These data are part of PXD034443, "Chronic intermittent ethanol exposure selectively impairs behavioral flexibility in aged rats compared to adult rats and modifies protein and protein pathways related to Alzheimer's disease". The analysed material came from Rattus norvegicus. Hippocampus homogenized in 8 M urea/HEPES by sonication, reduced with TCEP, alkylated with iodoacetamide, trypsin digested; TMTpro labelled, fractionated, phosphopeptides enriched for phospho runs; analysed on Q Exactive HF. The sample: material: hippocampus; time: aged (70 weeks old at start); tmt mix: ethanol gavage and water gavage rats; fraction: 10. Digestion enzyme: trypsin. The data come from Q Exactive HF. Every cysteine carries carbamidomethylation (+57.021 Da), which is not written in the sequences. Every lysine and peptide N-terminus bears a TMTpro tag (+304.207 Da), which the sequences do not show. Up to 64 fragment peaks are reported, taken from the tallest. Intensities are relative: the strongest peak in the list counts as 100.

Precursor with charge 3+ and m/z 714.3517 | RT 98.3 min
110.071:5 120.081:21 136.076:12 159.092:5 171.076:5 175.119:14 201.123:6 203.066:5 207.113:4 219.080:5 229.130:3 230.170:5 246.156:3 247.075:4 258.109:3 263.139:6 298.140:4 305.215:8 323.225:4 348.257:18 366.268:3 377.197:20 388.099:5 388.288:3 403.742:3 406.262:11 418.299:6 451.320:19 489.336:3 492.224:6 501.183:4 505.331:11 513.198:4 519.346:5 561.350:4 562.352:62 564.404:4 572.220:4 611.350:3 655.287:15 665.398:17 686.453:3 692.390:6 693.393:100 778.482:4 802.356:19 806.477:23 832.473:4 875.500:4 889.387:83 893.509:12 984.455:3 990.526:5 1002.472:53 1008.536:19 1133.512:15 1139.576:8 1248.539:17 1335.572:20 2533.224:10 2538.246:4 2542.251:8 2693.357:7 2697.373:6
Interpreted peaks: 120.08 [immonium F], 136.08 [immonium Y], 175.12 [y1], 201.12 [internal-LS], 203.07 [internal-SN(+0.98)], 219.08 [internal-N(+0.98)M-CO], 229.13 [y2-NH3], 246.16 [y2], 247.08 [internal-N(+0.98)M], 305.22 [whole tag], 377.20 [y3], 406.26 [b1], 492.22 [y4], 505.33 [b2], 513.20 [internal-SFYD], 562.35 [b3], 655.29 [y5], 665.40 [a4], 693.39 [b4], 778.48 [a5], 802.36 [y6], 806.48 [b5], 875.50 [b6-H2O], 889.39 [y7], 893.51 [b6], 984.46 [y8-H2O], 990.53 [b7-H2O], 1002.47 [y8], 1008.54 [b7], 1133.51 [y9], 1139.58 [b8], 1248.54 [y10], 1335.57 [y11]
First choice: TVGMLSN(+0.98)MISFYDMAR
Est. probability: 99%
Molecular formula: C87[13C]7H150N20[15N]2O28S3; Calculated monoisotopic mass: 2140.0328 Da; Mass error: +0.2 ppm; Share of listed intensity explained: 78%; Cleavages seen: 15 of 15; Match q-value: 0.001; Taxon: Rattus norvegicus; Precursor neutral mass: 2140.033 Da